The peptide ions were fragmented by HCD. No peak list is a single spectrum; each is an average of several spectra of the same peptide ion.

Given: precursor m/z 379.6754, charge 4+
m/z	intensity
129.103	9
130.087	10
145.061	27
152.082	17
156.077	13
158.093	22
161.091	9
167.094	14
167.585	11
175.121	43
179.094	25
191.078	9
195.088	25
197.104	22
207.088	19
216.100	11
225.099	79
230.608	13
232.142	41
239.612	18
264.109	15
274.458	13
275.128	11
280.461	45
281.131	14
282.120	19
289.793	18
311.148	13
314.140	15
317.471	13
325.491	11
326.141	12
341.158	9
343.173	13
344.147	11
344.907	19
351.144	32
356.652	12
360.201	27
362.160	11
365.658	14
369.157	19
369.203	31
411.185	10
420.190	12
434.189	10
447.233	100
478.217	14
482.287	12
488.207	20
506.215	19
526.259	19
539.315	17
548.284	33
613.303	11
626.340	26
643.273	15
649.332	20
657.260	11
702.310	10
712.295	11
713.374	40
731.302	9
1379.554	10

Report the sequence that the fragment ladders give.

The 4+ precursor at m/z 379.6754 corresponds to a neutral mass of 1514.672 Da.

With water plus a proton (19.018) as the starting point, the y ladder from the C-terminus reads:
y1 175.121: +156.103 = R
y2 232.142: +57.021 = G
y3 360.201: +128.059 = Q
y4 447.233: +87.032 = S
y5 548.284: +101.051 = T
y6 649.332: +101.048 = T
Whole peptide (MH+) minus the last y ion: 866.35 = an unresolved gap

b series read N-terminus first; origin at a proton (1.007):
b2 225.099: +224.092 = possibly H + S
b3 282.120: +57.021 = G
b4 369.157: +87.037 = S
b5 506.215: +137.058 = H
b6 643.273: +137.058 = H

The complement of y 649.332 lies 224.08 from b 643.273: possibly H + S

Combined: [gap 224.092]GSHH[gap 224.08]TTSQGR. These steps give only the mass of each gap.

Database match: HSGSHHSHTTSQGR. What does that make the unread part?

224.092 = HS (calculated 224.091)
224.08 = SH (calculated 224.091)
The whole peptide comes to 1514.672 Da, against 1514.672 measured.

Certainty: firm
Peak assignments:
y4	447.233
b2	225.099
y1	175.121
y2	232.142
y5	548.284
b4-H2O	351.144
int SG	145.061
y3	360.201
y1-NH3	158.093
a2	197.104
y6	649.332
b5-H2O	488.207
b3	282.120
b2-H2O	207.088
b4	369.157
b5	506.215
b8+++	289.793
b6	643.273
b3-H2O	264.109
a5	478.217
b7++	365.658
y3-NH3	343.173
b7-H2O++	356.652
int HH	275.128
b7-H2O	712.295
int SHH	362.160
int SHH-H2O	344.147
int SQ	216.100
b8++	434.189
a4	341.158